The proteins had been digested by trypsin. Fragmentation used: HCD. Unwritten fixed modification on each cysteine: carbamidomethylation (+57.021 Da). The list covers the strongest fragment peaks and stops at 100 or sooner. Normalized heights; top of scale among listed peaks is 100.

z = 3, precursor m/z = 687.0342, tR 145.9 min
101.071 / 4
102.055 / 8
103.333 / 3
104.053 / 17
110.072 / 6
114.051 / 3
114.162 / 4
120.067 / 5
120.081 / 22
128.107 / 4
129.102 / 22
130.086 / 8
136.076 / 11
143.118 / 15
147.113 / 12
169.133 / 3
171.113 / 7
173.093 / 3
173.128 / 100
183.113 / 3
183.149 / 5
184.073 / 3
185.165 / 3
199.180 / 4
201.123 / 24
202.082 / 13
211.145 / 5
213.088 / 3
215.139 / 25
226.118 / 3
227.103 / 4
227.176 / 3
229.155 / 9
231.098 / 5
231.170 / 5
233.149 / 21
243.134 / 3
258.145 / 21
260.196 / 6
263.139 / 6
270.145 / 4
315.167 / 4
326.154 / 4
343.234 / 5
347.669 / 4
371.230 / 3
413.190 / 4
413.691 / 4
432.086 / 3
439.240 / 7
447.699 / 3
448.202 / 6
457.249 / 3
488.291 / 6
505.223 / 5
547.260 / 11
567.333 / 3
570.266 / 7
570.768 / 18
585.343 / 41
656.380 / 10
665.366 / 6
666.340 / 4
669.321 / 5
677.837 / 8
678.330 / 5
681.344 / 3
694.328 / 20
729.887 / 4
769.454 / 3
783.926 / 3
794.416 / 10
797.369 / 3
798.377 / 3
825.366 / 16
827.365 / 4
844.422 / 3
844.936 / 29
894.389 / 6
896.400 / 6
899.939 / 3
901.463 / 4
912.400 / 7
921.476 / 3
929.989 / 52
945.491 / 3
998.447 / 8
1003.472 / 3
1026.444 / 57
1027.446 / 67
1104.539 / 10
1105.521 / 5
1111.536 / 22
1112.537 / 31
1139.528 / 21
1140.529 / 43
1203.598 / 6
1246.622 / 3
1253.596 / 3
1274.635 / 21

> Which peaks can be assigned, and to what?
{"imm(Q)": 101.071, "imm(E)": 102.055, "imm(M)": 104.053, "imm(F)": 120.081, "y1-18": 129.102, "y1-17": 130.086, "y1": 147.113, "a2": 173.128, "b2-18": 183.113, "b2": 201.123, "b3": 258.145, "y2": 260.196, "PPM internal": 326.154, "a4": 343.234, "b4": 371.230, "y4": 488.291, "y5": 585.343, "y6": 656.380, "y11^2": 665.366, "y12^2": 729.887, "y7": 769.454, "y13^2": 794.416, "y14^2": 844.936, "y16-17^2": 921.476, "y16^2": 929.989}

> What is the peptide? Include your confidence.
LSGITEEERQFLAPPMLK (0.99)

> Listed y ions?
y1, y2, y4, y5, y6, y7, y11, y12, y13, y14 and y16.

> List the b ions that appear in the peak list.
b2, b3 and b4.

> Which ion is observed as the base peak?
m/z 173.128 is a2: the first 2 residues (LS), charge 1+, minus CO.

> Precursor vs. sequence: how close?
The calculated value is m/z 687.0346, and the resulting error is -0.6 ppm.